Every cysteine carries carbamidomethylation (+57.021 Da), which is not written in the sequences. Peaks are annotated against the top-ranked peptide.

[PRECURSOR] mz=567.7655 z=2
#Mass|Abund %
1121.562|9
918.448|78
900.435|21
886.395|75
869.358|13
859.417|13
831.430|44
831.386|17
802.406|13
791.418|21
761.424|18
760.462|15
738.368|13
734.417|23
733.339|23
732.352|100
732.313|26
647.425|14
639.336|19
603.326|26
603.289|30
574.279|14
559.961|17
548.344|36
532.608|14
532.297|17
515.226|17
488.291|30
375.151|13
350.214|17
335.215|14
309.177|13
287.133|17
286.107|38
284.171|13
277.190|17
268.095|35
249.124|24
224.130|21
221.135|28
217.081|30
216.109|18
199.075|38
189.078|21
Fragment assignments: 199.08 b_2-H2O; 217.08 b_2; 286.11 b_3-H2O; 287.13 y_2-NH3; 488.29 y_4; 732.35 y_6; 831.39 b_8; 831.43 y_7; 900.44 y_8-H2O; 918.45 y_8
Candidate peptides:
1. DTSVEDALER, almost certain
Molecular formula: C45H75N13O21
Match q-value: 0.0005
Measured neutral mass: 1133.516 Da
Stretches of unproven order: D1-T2, E5-D6, A7-L8, E9-R10

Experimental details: Sampled organism(s): Homo sapiens. The sample: strain: induced pluripotent stem cell line 606A1, passage 46; material: cell lysate. Proteins were proteolysed with trypsin. What were the spectra measured on? TripleTOF 5600.